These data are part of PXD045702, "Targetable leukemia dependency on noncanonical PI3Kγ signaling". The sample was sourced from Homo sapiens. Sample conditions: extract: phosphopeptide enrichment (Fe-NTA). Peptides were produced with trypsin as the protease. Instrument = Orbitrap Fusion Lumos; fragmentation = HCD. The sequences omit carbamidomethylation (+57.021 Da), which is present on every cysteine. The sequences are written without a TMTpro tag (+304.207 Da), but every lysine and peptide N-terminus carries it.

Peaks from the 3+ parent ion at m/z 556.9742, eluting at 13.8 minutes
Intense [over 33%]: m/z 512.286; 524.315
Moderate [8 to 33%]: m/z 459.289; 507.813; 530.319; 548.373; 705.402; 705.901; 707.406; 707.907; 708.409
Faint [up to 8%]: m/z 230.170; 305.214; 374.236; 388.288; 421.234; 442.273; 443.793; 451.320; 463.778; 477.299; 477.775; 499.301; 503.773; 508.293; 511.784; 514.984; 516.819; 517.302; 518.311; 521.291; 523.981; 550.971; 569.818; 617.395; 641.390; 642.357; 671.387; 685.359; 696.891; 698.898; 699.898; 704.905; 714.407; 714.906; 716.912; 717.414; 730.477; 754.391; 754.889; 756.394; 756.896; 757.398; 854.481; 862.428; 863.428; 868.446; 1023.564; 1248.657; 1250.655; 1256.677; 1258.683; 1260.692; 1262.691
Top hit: HQDRLS[Phospho]PK (0.99)
Formula: C57[13C]14H120N17[15N]4O22P
Bond coverage: 6 of 7
Taxon: Homo sapiens
Peak annotations:
305.214 tag ion
421.234 b4^2+
442.273 b1
443.793 y5-H3PO4^2+
451.320 y1
477.775 b5^2+
512.286 b6-H3PO4^2+
524.315 p-H3PO4^3+
548.373 y2
550.971 p-H2O^3+
617.395 y3-H3PO4
685.359 b3
730.477 y4-H3PO4
1023.564 b6-H3PO4